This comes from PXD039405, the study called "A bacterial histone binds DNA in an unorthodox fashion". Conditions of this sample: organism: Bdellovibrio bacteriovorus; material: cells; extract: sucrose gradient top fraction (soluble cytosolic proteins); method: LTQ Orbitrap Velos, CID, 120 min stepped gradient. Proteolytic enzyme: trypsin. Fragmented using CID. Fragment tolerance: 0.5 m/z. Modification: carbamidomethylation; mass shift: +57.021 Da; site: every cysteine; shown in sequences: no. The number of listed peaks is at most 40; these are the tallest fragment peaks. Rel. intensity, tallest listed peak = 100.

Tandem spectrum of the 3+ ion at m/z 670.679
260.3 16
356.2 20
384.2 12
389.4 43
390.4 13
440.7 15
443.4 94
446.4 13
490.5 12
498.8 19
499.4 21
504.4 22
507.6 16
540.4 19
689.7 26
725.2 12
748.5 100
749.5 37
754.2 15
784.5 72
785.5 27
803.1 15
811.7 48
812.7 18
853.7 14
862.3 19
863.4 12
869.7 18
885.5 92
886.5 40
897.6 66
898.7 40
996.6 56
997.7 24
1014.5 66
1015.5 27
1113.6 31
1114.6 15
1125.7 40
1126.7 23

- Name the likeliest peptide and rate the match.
  ERGNTILLVEHDEDTIR (confidence 99%)

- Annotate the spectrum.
  748.5 y6+
443.4 y7++
885.5 y7+
784.5 b7+
1014.5 y8+
897.6 b8+
996.6 b9+
811.7 b14++
389.4 y3+
898.7 b8+ iso1
886.5 y7+ iso1
1125.7 b10+
749.5 y6+ iso1
1113.6 y9+
1015.5 y8+ iso1
785.5 b7+ iso1
689.7 b12++
997.7 b9+ iso1
1126.7 b10+ iso1
504.4 y4+
498.8 b9++ or y8-H2O++
862.3 b15++
540.4 b5-H2O+
1114.6 y9+ iso1
754.2 b13++
390.4 y3+ iso1